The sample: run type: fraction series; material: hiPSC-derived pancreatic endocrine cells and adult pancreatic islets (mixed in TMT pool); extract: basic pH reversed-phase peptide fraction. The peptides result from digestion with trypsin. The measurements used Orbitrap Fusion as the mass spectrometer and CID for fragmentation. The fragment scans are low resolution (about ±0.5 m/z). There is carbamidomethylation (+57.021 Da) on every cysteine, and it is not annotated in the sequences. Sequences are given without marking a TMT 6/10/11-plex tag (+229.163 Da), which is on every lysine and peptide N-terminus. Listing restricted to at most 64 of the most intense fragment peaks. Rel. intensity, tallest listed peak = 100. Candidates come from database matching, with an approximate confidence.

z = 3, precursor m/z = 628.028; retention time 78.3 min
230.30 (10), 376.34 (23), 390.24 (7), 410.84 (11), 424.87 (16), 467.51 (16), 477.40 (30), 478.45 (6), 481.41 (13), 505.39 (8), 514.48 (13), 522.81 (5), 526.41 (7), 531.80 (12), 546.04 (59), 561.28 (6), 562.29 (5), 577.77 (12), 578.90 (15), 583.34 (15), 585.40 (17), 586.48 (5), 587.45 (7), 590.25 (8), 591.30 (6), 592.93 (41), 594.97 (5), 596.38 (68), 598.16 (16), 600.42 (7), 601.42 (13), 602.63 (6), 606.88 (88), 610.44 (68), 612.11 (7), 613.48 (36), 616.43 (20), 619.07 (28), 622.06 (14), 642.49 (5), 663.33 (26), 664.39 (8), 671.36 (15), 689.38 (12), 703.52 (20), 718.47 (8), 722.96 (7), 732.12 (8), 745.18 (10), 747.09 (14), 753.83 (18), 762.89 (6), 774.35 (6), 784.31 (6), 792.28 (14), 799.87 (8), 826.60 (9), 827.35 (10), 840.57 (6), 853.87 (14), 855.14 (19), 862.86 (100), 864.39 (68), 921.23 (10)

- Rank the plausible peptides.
  KTCLEEWTK
Confidence in the match: almost certain, 99%
Also possible: n/a

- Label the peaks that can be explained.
  376.34 = y1 +K, 477.40 = y2 +T, 663.33 = y3 +W, 598.16 = y7^2, 587.45 = b1 +K, 424.87 = b3^2 +TC, 481.41 = b4^2 +L, 546.04 = b5^2 +E, 610.44 = b6^2 +E, 703.52 = b7^2 +W, 753.83 = b8^2 +T, 601.42 = b6-H2O^2, 745.18 = b8-H2O^2, 478.45 = y2 isotope, 664.39 = y3 isotope

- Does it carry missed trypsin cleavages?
  1, on the C-terminal side of K1.

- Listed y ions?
  y1, y2, y3 and y7.

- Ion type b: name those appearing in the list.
  b1, b3, b4, b5, b6, b7 and b8.